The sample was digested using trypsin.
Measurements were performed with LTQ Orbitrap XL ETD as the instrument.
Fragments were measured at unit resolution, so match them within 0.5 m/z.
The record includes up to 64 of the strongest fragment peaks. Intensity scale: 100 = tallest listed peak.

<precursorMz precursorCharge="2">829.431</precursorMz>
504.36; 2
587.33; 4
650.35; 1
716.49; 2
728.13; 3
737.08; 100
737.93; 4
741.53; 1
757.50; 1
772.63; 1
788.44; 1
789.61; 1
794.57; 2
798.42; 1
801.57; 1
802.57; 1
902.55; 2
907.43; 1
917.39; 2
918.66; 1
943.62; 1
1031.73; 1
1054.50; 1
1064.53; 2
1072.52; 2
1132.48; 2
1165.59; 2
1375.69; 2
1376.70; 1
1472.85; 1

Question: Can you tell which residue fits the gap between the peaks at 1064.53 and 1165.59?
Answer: Here the gap is 101.06, a match for threonine (T) with its residue mass of 101.05.

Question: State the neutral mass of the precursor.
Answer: The m/z less the proton mass (1.00728), all multiplied by 2, is 1656.847 Da.

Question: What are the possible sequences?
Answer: NAPPLTFENAVTLDR
Est. probability: 99%

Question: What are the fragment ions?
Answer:
* 737.08 = y13++
* 728.13 = y13-H2O++
* 1064.53 = y9
* 1165.59 = y10

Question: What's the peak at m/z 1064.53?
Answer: The signal at m/z 1064.53 corresponds to y9, namely the last 9 residues (FENAVTLDR), charge 1+.